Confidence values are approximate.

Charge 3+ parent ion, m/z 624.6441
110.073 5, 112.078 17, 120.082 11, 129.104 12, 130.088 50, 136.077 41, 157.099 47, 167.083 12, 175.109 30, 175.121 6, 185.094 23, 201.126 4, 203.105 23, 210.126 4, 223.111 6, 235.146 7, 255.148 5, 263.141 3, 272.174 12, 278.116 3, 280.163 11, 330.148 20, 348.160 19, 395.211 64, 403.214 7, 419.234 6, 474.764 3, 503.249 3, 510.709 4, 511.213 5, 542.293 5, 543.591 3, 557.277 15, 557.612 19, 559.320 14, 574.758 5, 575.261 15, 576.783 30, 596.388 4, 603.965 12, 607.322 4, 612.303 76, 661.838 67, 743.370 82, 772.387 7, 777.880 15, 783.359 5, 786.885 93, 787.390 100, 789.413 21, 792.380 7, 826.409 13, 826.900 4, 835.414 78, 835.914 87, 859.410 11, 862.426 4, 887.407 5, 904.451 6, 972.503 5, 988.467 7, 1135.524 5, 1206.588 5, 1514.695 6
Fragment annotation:
- y5, 559.320
- y5++, 280.163
- y7, 789.413
- y7++, 395.211
- y8, 904.451
- y9++, 503.249
- y10++, 576.783
- y11++, 612.303
- y12++, 661.838
- y13++, 743.370
- y14++, 786.885
- y15++, 835.414
- y15+++, 557.277
- b2, 203.105
- y5-NH3, 542.293
- y7-NH3, 772.387
- y8-NH3, 887.407
- y9-NH3, 988.467
- y10-NH3, 1135.524
- y14-H2O++, 777.880
- y15-H2O++, 826.409
- y15-NH3++, 826.900
- b2-H2O, 185.094
- a2, 175.109
- VG-CO internal, 129.104
- VG internal, 157.099
- YV-CO internal, 235.146
- YV internal, 263.141
- PSY-H2O internal, 330.148
- PSY internal, 348.160
- VAFT internal, 419.234
- immonium F, 120.082
- immonium Y, 136.077
- y15+++ iso1, 557.612
- y14++ iso1, 787.390
- y15++ iso1, 835.914
Interpretation: TTPSYVAFTDTERLVGD (prob. 99%)
Modified residues: none | Mass error: +8.3 ppm | Matched intensity: 82% | Bonds covered: 10 of 16

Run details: The sample was taken from Homo sapiens. The method of fragmentation was HCD.